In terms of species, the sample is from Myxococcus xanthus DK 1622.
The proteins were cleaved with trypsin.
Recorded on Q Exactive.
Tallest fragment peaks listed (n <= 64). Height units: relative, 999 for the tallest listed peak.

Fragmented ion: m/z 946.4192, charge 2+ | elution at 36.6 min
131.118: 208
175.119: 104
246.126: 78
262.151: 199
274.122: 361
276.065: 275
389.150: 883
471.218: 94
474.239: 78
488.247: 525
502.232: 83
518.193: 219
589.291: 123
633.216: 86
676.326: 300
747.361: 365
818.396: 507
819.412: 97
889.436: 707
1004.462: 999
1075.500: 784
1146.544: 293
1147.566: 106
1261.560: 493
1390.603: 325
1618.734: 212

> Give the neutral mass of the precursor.
Computed: 1890.824 Da. Method: (m/z − 1.00728) × 2.

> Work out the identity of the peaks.
175.119 = y1, 262.151 = y2, 488.247 = y4, 589.291 = y5, 676.326 = y6, 747.361 = y7, 818.396 = y8, 889.436 = y9, 1004.462 = y10, 1075.500 = y11, 1146.544 = y12, 1261.560 = y13, 1390.603 = y14, 1618.734 = y16, 274.122 = b2, 389.150 = b3, 502.232 = b4, 471.218 = y4-17, 246.126 = a2, 474.239 = a4, 276.065 = internal-C(cam)D, 518.193 = internal-C(cam)DLE

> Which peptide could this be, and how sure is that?
1. LC(cam)DLEDAADAAASTPESR: very strong

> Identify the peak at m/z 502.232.
At m/z 502.232 the ion is b4, which denotes the first 4 residues (LCDL), charge 1+.

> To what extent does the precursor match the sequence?
Using the theoretical m/z of 946.4205, one obtains an error of -1.4 ppm.

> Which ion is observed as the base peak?
The ion at m/z 1004.462 is y10, corresponding to the last 10 residues (DAAASTPESR), charge 1+.

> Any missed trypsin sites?
No site was missed.